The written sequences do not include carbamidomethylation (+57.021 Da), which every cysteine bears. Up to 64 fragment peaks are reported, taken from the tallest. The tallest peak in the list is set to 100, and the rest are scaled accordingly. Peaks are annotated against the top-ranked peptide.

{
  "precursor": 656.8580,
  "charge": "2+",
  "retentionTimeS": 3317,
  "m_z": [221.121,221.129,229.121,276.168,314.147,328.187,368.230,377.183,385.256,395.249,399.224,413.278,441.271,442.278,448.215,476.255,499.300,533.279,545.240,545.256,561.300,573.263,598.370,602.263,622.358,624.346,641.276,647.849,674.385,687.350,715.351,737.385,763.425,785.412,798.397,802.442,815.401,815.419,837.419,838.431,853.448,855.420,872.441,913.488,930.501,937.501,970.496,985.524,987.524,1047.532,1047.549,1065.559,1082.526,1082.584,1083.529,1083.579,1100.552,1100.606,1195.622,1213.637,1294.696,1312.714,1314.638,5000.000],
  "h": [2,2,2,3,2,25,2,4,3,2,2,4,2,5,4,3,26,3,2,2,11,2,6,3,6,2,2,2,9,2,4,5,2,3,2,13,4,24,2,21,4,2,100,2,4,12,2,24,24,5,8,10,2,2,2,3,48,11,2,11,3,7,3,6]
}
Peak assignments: 872.441 is y9 | 1100.552 is y11 | 499.300 is y5 | 328.187 is b3 | 815.419 is y8 | 985.524 is y10 | 1213.637 is y12 | 1312.714 is precursor | 598.370 is y6 | 442.278 is y4 | 413.278 is a4 | 715.351 is b7 | 385.256 is y3 | 855.420 is y9-NH3 | 399.224 is int LDLG | 1195.622 is y12-H2O | 1083.529 is y11-NH3 | 798.397 is y8-NH3 | 229.121 is int LD | 441.271 is b4 | 368.230 is y3-NH3 | 647.849 is precursor-H2O 2+ | 687.350 is a7
Candidate: VLDLGCGVGGPLR
Match confidence: about even
Other contenders: VLDIGCGVGGPLR [about even]
Leucine and isoleucine cannot be told apart here.

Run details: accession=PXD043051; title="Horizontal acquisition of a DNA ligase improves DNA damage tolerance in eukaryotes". Derived from Adineta vaga. Experimental condition: material: whole animal soluble protein extract. The protein sample was treated with trypsin for digestion. The spectra were recorded on timsTOF Pro.